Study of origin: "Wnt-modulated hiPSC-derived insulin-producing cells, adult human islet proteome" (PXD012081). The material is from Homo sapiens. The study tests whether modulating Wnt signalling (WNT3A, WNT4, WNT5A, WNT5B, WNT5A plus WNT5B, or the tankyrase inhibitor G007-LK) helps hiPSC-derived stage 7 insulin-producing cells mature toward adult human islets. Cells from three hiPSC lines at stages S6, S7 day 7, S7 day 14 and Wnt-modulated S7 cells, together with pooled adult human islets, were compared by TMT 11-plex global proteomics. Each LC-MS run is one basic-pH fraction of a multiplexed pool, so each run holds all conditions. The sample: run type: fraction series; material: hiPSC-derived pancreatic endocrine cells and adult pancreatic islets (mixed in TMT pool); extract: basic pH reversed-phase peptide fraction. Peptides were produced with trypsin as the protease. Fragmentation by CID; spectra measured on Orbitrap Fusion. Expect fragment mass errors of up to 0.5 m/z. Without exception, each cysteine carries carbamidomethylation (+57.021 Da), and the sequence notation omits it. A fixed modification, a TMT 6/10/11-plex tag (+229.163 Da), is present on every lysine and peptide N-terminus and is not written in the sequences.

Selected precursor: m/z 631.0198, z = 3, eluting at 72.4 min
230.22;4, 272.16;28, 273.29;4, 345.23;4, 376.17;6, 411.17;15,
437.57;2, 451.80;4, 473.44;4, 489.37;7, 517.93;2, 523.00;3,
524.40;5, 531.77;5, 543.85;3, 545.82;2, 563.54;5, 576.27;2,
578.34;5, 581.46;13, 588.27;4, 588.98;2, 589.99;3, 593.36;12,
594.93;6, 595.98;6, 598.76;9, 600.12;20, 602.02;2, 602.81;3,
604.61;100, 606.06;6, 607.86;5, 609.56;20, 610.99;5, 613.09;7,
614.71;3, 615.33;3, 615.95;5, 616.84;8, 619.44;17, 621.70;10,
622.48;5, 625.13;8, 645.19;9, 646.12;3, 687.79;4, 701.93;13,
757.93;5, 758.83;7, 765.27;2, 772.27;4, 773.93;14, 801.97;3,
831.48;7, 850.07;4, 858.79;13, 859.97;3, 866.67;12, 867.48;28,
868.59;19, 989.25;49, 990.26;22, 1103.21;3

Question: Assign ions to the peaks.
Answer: 989.25: y8; 272.16: y2-NH3; 990.26: y8 M+1; 773.93: y11^2; 701.93: b8^2; 645.19: b7^2; 625.13: parent-H2O^3; 489.37: y4; 376.17: y3; 345.23: b1; 801.97: b10^2

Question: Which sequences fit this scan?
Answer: DAKECLNLLSNR
Confidence: 99%

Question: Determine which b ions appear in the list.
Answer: b1, b7, b8 and b10.

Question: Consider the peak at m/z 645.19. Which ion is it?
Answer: The peak at m/z 645.19 is the ion b7^2, which here means the first 7 residues (DAKECLN), charge 2+.

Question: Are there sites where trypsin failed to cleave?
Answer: The number of missed sites is 1: after K3.

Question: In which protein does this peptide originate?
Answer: Metaxin-3 (MTX3, Q5HYI7), residues 172 to 183.